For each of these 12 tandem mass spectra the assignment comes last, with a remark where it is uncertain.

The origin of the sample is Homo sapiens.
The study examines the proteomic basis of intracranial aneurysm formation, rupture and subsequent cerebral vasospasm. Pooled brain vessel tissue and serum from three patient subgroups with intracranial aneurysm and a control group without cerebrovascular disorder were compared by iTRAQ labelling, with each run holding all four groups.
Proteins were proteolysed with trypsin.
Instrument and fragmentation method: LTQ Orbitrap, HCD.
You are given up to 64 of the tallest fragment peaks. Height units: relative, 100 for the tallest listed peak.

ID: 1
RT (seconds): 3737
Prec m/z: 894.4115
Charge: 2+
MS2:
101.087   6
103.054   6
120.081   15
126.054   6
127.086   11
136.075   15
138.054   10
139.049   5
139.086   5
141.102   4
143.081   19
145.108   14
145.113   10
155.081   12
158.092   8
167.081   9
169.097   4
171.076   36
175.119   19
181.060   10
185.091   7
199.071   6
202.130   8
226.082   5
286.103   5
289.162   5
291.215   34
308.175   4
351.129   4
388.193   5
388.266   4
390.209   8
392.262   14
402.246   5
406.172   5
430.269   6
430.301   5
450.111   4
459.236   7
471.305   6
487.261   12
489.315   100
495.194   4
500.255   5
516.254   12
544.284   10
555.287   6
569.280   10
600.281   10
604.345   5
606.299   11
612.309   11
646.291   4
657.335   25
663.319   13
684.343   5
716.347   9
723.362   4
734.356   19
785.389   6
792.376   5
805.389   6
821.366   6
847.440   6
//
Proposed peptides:
1. [+144.1021]-YYEGYYAAGPGYGGR [0.99]
Mods: an iTRAQ 4-plex tag on the N-terminus
Annotation:
m/z 136.08: immonium Y
m/z 145.11: cleaved tag
m/z 158.09: y1-NH3
m/z 175.12: y1
m/z 289.16: y3
m/z 308.18: b1
m/z 600.28: b3
m/z 606.30: y6
m/z 646.29: y7-NH3
m/z 663.32: y7
m/z 734.36: y8
m/z 805.39: y9

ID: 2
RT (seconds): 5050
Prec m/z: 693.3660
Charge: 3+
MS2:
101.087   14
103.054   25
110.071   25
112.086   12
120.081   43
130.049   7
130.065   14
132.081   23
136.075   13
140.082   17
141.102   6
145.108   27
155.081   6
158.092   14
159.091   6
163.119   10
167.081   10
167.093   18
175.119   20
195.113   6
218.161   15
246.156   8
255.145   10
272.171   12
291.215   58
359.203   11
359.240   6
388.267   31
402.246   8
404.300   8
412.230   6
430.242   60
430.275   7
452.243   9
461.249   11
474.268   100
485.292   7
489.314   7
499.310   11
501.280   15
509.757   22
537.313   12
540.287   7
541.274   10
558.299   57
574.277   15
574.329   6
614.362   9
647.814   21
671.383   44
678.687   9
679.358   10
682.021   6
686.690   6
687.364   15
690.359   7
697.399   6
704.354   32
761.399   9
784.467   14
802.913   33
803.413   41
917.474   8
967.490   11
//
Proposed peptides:
1. [+144.1021]-TLDSWRDEFLIQASPR [0.99]
Mods: an iTRAQ 4-plex tag on the N-terminus
Annotation:
m/z 112.09: immonium R-NH3
m/z 120.08: immonium F
m/z 145.11: cleaved tag
m/z 158.09: y1-NH3
m/z 159.09: immonium W
m/z 175.12: y1
m/z 218.16: a1
m/z 246.16: b1
m/z 255.15: y2-NH3
m/z 272.17: y2
m/z 359.20: y3
m/z 359.24: b2
m/z 412.23: y4-H2O
m/z 430.24: y4
m/z 452.24: b6++
m/z 474.27: b3
m/z 509.76: b7++
m/z 540.29: y5-H2O
m/z 541.27: y5-NH3
m/z 558.30: y5
m/z 574.28: b8++
m/z 647.81: b9++
m/z 671.38: y6
m/z 687.36: prec-H2O+++
m/z 704.35: b10++
m/z 784.47: y7
m/z 802.91: y13++
m/z 803.41: y13++ 13C

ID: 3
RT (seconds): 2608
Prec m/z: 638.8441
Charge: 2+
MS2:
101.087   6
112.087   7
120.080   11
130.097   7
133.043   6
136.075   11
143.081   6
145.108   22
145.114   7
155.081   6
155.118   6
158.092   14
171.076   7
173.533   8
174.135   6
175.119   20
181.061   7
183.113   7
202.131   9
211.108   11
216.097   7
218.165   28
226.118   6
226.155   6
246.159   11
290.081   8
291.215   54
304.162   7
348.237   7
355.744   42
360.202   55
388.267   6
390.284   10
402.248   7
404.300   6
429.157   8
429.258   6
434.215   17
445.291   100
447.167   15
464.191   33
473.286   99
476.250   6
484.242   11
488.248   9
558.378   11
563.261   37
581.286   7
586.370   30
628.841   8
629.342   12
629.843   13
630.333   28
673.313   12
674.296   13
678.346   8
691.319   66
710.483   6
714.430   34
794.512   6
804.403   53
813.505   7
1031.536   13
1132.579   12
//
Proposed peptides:
1. [+144.1021]-TNLLQVC[+57.0215]ER [0.99]
Mods: an iTRAQ 4-plex tag on the N-terminus and carbamidomethylation on C7
Annotation:
m/z 112.09: immonium R-NH3
m/z 133.04: immonium C(cam)
m/z 145.11: cleaved tag
m/z 158.09: y1-NH3
m/z 175.12: y1
m/z 218.17: a1
m/z 246.16: b1
m/z 290.08: int. C[+57.0215]E
m/z 304.16: y2
m/z 360.20: b2
m/z 445.29: a3
m/z 447.17: y3-NH3
m/z 464.19: y3
m/z 473.29: b3
m/z 558.38: a4
m/z 563.26: y4
m/z 586.37: b4
m/z 629.84: prec-H2O++
m/z 630.33: prec-NH3++
m/z 673.31: y5-H2O
m/z 674.30: y5-NH3
m/z 691.32: y5
m/z 714.43: b5
m/z 804.40: y6
m/z 813.51: b6
m/z 1031.54: y8

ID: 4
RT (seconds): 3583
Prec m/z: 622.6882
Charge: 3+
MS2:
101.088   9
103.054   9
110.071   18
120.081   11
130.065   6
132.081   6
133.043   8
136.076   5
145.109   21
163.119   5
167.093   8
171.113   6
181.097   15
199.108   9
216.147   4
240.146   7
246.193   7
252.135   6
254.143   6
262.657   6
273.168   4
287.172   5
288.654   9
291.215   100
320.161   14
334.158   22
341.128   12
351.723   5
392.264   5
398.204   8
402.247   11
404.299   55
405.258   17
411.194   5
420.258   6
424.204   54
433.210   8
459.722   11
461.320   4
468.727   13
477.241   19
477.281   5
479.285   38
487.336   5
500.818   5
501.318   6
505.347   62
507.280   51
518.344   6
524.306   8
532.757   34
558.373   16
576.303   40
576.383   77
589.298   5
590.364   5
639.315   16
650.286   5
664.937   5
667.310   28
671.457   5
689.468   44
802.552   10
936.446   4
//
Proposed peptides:
1. [+144.1021]-AGPHC[+57.0215]PTAQLIATLK[+144.1021] [0.99]
Mods: an iTRAQ 4-plex tag on the N-terminus, carbamidomethylation on C5 and an iTRAQ 4-plex tag on K15
Annotation:
m/z 110.07: immonium H
m/z 133.04: immonium C(cam)
m/z 145.11: cleaved tag
m/z 171.11: int. PT-CO
m/z 181.10: int. PT-H2O
m/z 199.11: int. PT
m/z 216.15: b1
m/z 254.14: b4++
m/z 273.17: b2
m/z 291.22: y1
m/z 334.16: b5++
m/z 398.20: int. PTAQ
m/z 404.30: y2
m/z 424.20: b7-H2O++
m/z 433.21: b7++
m/z 459.72: b8-H2O++
m/z 468.73: b8++
m/z 479.29: a4
m/z 487.34: y3-H2O
m/z 505.35: y3
m/z 507.28: b4
m/z 532.76: b9++
m/z 558.37: y4-H2O
m/z 576.38: y4
m/z 589.30: b10++
m/z 639.32: a5
m/z 667.31: b5
m/z 671.46: y5-H2O
m/z 689.47: y5
m/z 802.55: y6
m/z 936.45: b8

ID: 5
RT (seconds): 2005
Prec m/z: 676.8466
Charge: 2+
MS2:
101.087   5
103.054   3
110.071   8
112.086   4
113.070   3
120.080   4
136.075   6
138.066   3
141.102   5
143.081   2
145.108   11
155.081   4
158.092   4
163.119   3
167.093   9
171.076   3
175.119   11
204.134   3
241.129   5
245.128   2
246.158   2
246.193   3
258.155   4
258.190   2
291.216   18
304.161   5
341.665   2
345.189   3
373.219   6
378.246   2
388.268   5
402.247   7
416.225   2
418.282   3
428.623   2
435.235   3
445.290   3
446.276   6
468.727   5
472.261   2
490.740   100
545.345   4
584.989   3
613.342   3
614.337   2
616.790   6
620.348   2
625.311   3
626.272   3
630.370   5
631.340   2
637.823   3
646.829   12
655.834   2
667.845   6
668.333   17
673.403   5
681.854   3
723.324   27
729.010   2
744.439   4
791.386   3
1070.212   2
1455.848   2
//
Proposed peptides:
1. [+144.1021]-LDTRPFC[+57.0215]SGR [0.95]
Mods: an iTRAQ 4-plex tag on the N-terminus and carbamidomethylation on C7
Annotation:
m/z 112.09: immonium R-NH3
m/z 120.08: immonium F
m/z 145.11: cleaved tag
m/z 158.09: y1-NH3
m/z 175.12: y1
m/z 245.13: int. PF
m/z 258.16: int. TR
m/z 258.19: b1
m/z 373.22: b2
m/z 446.28: a3
m/z 490.74: y8++
m/z 613.34: b4-NH3
m/z 626.27: y5
m/z 630.37: b4
m/z 667.85: prec-H2O++
m/z 668.33: prec-NH3++
m/z 723.32: y6

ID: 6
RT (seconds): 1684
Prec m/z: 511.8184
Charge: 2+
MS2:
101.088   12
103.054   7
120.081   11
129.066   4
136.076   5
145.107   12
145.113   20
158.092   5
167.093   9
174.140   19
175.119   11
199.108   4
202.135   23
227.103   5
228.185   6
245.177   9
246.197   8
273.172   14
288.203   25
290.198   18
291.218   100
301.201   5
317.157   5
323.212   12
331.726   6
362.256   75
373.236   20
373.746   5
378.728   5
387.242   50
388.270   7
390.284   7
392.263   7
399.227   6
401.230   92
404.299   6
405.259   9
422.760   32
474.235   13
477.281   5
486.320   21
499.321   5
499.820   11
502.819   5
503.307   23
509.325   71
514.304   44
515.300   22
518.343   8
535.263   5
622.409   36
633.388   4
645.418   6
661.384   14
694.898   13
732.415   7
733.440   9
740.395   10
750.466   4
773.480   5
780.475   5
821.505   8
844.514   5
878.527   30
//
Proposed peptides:
1. [+144.1021]-GAQLFAK[+144.1021] [0.90]
Mods: an iTRAQ 4-plex tag on the N-terminus and an iTRAQ 4-plex tag on K7
Annotation:
m/z 120.08: immonium F
m/z 174.14: a1
m/z 202.14: b1
m/z 245.18: a2
m/z 273.17: b2
m/z 291.22: y1
m/z 362.26: y2
m/z 373.24: a3
m/z 401.23: b3
m/z 502.82: prec-H2O++
m/z 503.31: prec-NH3++
m/z 509.33: y3
m/z 622.41: y4
m/z 633.39: a5
m/z 661.38: b5
m/z 732.42: b6
m/z 733.44: y5-NH3
m/z 750.47: y5
m/z 821.51: y6

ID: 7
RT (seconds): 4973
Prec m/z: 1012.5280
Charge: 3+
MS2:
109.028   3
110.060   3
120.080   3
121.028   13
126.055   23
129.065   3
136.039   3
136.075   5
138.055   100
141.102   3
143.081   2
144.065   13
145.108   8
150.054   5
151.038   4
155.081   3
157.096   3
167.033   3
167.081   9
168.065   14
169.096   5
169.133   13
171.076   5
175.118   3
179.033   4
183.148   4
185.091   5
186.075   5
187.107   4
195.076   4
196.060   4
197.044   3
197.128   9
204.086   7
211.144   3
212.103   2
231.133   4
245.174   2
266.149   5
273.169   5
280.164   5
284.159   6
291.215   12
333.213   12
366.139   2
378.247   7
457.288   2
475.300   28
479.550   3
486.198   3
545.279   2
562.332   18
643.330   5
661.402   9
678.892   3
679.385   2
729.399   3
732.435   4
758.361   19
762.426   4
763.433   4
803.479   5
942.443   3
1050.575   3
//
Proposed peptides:
1. [+144.1021]-QPSWDPSPVSSTVPAPSPLSAAAVSPSK[+144.1021] [0.90]
Mods: an iTRAQ 4-plex tag on the N-terminus and an iTRAQ 4-plex tag on K28
Annotation:
m/z 145.11: cleaved tag
m/z 245.17: a1
m/z 266.15: int. PAP
m/z 273.17: b1
m/z 284.16: int. SPV
m/z 291.22: y1
m/z 378.25: y2
m/z 457.29: y3-H2O
m/z 475.30: y3
m/z 486.20: int. PSWD
m/z 562.33: y4
m/z 643.33: b4
m/z 661.40: y5
m/z 732.44: y6
m/z 758.36: b5
m/z 762.43: y15++
m/z 803.48: y7
m/z 942.44: b7

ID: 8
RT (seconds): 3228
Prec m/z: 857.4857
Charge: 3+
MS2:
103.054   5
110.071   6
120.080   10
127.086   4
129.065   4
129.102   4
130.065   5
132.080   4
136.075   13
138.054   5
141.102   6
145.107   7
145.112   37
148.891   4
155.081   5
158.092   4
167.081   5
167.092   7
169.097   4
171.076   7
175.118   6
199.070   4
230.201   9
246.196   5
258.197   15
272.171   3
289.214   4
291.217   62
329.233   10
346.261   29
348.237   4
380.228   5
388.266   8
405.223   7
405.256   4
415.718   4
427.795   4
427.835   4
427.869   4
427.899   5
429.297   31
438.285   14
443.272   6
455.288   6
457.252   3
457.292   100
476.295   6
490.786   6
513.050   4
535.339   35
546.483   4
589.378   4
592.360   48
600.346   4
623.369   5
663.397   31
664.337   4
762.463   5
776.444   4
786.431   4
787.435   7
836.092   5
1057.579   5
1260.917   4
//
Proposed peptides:
1. [+144.1021]-IAQPSYPPARPASTLNVAGPFK[+144.1021] [0.90]
Mods: an iTRAQ 4-plex tag on the N-terminus and an iTRAQ 4-plex tag on K22
Annotation:
m/z 120.08: immonium F
m/z 127.09: int. GP-CO
m/z 129.07: int. AG
m/z 136.08: immonium Y
m/z 141.10: int. PA-CO
m/z 155.08: int. GP
m/z 169.10: int. PA
m/z 230.20: a1
m/z 258.20: b1
m/z 291.22: y1
m/z 329.23: b2
m/z 429.30: a3
m/z 438.29: y2
m/z 457.29: b3
m/z 535.34: y3
m/z 592.36: y4
m/z 623.37: b5-H2O
m/z 663.40: y5
m/z 762.46: y6
m/z 786.43: b6-H2O
m/z 1057.58: y19++

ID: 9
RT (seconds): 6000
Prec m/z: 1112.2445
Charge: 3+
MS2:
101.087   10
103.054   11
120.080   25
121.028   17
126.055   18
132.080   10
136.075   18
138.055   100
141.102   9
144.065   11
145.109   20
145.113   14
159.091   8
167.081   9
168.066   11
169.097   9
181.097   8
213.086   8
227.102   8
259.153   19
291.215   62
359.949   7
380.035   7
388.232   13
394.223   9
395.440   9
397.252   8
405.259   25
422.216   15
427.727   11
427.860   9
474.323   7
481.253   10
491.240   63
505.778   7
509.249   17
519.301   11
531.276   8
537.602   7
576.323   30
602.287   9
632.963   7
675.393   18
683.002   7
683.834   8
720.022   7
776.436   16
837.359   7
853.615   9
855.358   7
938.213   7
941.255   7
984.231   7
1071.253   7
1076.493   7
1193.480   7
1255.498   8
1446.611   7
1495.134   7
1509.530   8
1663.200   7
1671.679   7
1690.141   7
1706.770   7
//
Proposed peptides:
1. [+144.1021]-NYSPYYNTIDDLK[+144.1021]DQIVDLTVGNNK[+144.1021] [0.90]
Mods: an iTRAQ 4-plex tag on the N-terminus, an iTRAQ 4-plex tag on K13 and an iTRAQ 4-plex tag on K25
Annotation:
m/z 136.08: immonium Y
m/z 145.11: cleaved tag
m/z 259.15: b1
m/z 291.22: y1
m/z 388.23: y2-NH3
m/z 394.22: a2
m/z 405.26: y2
m/z 422.22: b2
m/z 481.25: a3
m/z 491.24: b3-H2O
m/z 509.25: b3
m/z 519.30: y3
m/z 576.32: y4
m/z 675.39: y5
m/z 776.44: y6

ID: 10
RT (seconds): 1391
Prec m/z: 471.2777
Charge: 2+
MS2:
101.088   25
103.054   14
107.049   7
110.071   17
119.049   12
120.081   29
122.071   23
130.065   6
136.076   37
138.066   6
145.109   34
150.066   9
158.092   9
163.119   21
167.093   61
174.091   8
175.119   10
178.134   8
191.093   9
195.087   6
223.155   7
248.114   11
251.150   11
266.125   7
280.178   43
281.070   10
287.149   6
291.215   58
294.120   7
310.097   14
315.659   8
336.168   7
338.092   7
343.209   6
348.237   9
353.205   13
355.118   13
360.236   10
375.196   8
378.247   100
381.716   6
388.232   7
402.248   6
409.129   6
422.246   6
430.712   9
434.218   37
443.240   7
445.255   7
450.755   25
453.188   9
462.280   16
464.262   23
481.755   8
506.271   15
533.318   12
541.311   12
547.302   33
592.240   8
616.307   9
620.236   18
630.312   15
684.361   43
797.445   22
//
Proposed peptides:
1. [+144.1021]-LHIMAGR [0.99]
Mods: an iTRAQ 4-plex tag on the N-terminus
Annotation:
m/z 110.07: immonium H
m/z 145.11: cleaved tag
m/z 158.09: y1-NH3
m/z 175.12: y1
m/z 434.22: y4
m/z 462.28: prec-H2O++
m/z 547.30: y5
m/z 684.36: y6

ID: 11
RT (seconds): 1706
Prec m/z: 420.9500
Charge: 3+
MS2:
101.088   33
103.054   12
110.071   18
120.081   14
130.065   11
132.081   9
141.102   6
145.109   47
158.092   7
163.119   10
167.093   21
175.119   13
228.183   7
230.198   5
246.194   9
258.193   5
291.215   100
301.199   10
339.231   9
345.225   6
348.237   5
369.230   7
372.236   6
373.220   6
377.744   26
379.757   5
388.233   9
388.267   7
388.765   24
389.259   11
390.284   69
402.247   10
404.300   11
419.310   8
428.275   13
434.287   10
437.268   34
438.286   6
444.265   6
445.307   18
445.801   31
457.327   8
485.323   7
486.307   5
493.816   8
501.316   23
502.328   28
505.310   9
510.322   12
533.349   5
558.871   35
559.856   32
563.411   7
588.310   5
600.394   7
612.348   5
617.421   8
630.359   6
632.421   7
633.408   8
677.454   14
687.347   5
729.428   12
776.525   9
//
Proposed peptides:
1. [+144.1021]-LNIVNK[+144.1021]K[+144.1021] [0.99]
Mods: an iTRAQ 4-plex tag on the N-terminus, an iTRAQ 4-plex tag on K6 and an iTRAQ 4-plex tag on K7
Annotation:
m/z 145.11: cleaved tag
m/z 230.20: a1
m/z 258.19: b1
m/z 291.22: y1
m/z 339.23: y3++
m/z 372.24: b2
m/z 388.77: y4++
m/z 445.31: y5++
m/z 457.33: a3
m/z 485.32: b3
m/z 493.82: y6-NH3++
m/z 502.33: y6++
m/z 563.41: y2
m/z 677.45: y3
m/z 776.53: y4

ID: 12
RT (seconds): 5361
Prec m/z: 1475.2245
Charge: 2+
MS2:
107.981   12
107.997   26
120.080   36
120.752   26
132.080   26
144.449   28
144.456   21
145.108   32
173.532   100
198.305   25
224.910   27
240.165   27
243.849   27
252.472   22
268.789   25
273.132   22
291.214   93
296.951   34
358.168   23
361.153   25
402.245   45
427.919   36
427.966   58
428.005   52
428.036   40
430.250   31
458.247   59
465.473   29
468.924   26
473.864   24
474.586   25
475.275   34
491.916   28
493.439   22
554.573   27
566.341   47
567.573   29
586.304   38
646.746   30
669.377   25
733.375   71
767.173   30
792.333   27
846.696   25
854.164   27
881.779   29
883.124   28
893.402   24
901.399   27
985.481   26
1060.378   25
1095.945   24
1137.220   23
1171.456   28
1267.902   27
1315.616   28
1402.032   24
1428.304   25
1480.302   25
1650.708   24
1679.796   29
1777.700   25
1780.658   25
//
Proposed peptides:
1. [+144.1021]-ANQQFLVYC[+57.0215]EIDGSGNGWTVFQK[+144.1021] [0.60]
2. another sequence or form [0.40]
Annotation:
m/z 120.08: immonium F
m/z 145.11: cleaved tag
m/z 291.21: y1
m/z 402.25: y2-NH3
m/z 430.25: a3
m/z 458.25: b3
m/z 566.34: y3
m/z 586.30: b4
m/z 733.38: b5